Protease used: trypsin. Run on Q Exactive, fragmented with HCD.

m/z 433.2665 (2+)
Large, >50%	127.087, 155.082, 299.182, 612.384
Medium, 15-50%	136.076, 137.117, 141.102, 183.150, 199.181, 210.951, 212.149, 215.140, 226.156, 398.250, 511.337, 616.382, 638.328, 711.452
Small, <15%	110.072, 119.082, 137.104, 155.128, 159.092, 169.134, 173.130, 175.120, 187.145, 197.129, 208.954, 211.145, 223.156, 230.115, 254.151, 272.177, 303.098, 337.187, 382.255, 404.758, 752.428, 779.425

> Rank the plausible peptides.
- GPVTIVSGK[+8.0142] (almost certain, 99%)

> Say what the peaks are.
a2 = 127.09, y1-H2O = 137.12, b2 = 155.08, y1 = 155.13, int PV-CO = 169.13, int TI-CO = 187.15, int PV = 197.13, y2 = 212.15, int TI = 215.14, a3 = 226.16, b3 = 254.15, y3 = 299.18, b4-H2O = 337.19, y4 = 398.25, y8^2+ = 404.76, y5 = 511.34, y6 = 612.38, y7 = 711.45

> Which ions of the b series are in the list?
b2 and b3.

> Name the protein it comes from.
Ribosome biogenesis protein BMS1 homolog (BMS1, Q14692), residues 116 to 124.

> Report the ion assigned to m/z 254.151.
Ion b3 is the peak at m/z 254.151: the first 3 residues (GPV), charge 1+.